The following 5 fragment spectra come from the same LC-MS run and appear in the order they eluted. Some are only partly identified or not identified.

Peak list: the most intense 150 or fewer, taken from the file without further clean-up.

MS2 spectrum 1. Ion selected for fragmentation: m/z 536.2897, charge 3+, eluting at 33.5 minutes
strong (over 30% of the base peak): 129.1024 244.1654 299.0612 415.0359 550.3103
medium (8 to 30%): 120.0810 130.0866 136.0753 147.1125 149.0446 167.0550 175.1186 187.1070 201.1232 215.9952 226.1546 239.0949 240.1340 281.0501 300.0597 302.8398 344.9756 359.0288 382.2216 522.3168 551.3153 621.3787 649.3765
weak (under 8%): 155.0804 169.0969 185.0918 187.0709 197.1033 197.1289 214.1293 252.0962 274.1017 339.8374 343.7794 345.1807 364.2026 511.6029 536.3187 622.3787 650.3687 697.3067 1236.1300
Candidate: GRPAPAVQTGDVVDPK
Match confidence: 0.90
Precursor mass error: -0.1 ppm | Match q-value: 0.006 | Stretches of unproven order: G1-R2, P3-A4, P5-A6, Q8-D14
Assignments: 244.17: y2+, 129.10: y1-H2O+, 550.31: b6+, 522.32: a6+, 147.11: y1+, 621.38: a7+, 551.32: b6+ isotope, 130.09: y1-NH3+, 240.13: int. APA, 226.15: y2-H2O+, 649.38: b7+, 382.22: b4+, 622.38: a7+ isotope, 197.10: b2-NH3+, 214.13: b2+, 274.10: int. TGD

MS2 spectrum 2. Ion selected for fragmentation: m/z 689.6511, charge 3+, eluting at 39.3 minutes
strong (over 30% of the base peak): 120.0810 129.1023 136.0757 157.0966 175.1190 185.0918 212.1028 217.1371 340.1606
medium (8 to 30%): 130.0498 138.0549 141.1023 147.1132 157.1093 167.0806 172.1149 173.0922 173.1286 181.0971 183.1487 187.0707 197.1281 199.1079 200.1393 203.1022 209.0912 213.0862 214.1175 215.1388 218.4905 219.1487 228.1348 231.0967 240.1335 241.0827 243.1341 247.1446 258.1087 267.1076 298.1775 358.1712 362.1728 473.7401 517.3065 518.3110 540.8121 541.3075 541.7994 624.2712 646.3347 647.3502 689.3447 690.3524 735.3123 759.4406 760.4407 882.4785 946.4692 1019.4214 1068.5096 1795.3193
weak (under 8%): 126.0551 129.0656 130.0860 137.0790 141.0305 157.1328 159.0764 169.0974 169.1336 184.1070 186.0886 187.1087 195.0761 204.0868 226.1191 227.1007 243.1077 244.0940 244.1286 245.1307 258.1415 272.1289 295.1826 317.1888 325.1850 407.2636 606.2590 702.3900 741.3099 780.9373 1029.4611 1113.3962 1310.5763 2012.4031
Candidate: unknown

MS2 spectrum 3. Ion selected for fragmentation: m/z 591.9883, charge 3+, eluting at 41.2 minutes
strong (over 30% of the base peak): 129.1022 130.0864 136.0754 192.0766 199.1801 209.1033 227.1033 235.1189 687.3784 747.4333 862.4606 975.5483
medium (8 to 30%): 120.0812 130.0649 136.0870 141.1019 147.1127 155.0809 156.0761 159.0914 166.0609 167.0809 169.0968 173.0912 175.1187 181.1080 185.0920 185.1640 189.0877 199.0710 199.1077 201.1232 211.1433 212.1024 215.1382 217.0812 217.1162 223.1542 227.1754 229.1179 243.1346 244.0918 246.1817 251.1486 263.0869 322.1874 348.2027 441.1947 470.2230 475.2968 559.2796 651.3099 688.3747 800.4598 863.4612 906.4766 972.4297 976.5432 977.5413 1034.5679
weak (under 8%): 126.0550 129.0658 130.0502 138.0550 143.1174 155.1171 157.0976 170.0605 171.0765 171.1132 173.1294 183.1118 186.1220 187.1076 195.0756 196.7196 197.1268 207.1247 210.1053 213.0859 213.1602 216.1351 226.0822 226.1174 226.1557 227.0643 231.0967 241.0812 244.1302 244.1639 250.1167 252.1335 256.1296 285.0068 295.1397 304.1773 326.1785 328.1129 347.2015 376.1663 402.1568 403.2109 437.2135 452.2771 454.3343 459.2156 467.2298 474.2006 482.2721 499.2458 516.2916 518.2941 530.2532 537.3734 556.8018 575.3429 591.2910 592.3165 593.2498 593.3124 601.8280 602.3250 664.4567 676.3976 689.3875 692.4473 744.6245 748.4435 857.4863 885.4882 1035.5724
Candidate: ILEESPAPHLPDATRK
Match confidence: 0.90
Precursor mass error: +0.5 ppm | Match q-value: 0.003 | Stretches of unproven order: E3-S5, P6-A7, P8-H9, P11-D12, A13-R15
Assignments: 129.10: y1-H2O+, 687.38: y6+, 199.18: a2+, 130.09: y1-NH3+, 147.11: y1+, 475.30: y4+, 1034.57: y9+, 800.46: y7+, 227.18: b2+, 1035.57: y9+ isotope, 602.33: y11++ isotope, 601.83: y11++

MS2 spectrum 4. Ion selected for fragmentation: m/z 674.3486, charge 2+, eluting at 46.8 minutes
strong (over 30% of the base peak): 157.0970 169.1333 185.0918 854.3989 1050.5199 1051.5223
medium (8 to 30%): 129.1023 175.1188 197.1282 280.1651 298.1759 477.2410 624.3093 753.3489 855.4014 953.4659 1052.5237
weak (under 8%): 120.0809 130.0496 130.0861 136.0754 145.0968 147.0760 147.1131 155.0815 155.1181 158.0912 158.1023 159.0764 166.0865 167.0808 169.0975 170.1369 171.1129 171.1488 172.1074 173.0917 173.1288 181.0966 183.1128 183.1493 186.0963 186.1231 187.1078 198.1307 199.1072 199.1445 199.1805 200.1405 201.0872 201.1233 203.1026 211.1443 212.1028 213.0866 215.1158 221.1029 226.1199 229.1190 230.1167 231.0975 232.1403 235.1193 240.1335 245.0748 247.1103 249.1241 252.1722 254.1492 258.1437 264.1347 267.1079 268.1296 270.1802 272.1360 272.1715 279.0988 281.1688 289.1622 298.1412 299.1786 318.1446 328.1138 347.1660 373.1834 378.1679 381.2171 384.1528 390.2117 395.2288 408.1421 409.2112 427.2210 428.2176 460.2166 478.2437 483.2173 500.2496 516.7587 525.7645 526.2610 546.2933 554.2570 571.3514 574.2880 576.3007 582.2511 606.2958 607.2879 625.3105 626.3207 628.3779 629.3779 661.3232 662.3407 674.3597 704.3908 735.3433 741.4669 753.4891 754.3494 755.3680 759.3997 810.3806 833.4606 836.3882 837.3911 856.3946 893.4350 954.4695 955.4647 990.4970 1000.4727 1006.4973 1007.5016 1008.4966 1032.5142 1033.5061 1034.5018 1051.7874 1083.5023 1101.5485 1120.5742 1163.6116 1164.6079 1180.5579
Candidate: unknown

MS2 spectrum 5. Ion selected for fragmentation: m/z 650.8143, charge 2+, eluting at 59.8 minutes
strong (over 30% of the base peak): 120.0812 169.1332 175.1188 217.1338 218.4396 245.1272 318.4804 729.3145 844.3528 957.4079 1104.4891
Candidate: VPFLDEYFDR
Match confidence: 0.90
Precursor mass error: +0.4 ppm | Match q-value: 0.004 | Stretches of unproven order: V1-P2, F3-L4, E6-D9
Assignments: 217.13: int. PF-CO, 120.08: imm(F), 1104.49: y8+, 169.13: a2+, 245.13: int. PF, 729.31: y5+, 175.12: y1+, 844.35: y6+

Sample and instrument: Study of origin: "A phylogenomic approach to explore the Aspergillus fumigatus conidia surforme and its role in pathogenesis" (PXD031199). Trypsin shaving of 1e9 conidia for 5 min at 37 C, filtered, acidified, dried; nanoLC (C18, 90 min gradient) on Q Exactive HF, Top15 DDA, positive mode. Conditions of this sample: material: conidial surface peptides (trypsin shaving); medium: potato dextrose agar. Digestion enzyme: trypsin. The mass spectrometer was Q Exactive HF.